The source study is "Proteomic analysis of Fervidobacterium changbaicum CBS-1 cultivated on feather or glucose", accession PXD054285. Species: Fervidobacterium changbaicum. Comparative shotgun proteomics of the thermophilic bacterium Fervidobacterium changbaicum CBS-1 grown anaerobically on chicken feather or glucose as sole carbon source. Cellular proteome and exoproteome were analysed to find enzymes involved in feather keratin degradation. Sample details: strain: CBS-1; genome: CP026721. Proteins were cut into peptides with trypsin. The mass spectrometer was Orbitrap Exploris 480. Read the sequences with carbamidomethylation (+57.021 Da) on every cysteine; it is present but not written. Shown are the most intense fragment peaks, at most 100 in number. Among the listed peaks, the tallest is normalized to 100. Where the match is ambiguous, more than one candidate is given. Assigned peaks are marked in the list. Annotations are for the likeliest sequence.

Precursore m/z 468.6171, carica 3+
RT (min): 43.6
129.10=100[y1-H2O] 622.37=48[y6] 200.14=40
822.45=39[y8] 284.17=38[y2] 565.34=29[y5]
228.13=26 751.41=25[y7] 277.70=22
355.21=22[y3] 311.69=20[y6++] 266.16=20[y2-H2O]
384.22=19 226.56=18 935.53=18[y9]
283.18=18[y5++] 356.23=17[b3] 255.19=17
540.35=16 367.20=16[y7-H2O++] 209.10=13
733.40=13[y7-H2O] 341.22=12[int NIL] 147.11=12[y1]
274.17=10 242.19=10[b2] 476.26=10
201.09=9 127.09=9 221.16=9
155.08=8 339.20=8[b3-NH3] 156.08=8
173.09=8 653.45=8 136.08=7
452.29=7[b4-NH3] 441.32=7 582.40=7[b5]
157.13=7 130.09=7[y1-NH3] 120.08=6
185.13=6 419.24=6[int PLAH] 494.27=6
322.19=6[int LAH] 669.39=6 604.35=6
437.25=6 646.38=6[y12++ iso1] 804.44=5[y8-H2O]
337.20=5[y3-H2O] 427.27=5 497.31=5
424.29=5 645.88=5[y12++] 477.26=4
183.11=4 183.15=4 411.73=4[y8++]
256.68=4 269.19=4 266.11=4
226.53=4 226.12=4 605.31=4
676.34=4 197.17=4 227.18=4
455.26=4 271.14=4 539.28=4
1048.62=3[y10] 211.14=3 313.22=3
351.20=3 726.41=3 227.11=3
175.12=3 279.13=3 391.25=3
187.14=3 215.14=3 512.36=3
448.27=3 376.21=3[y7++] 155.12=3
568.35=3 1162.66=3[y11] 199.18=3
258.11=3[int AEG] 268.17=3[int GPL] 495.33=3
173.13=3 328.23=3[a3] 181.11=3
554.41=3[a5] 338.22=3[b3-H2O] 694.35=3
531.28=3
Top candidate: IKNILAEGPLAHK (99%)
Modified residues: none
Monoisotopic mass: 1402.8296 Da
Share of listed intensity explained: 55%
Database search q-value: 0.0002
Organism: Fervidobacterium changbaicum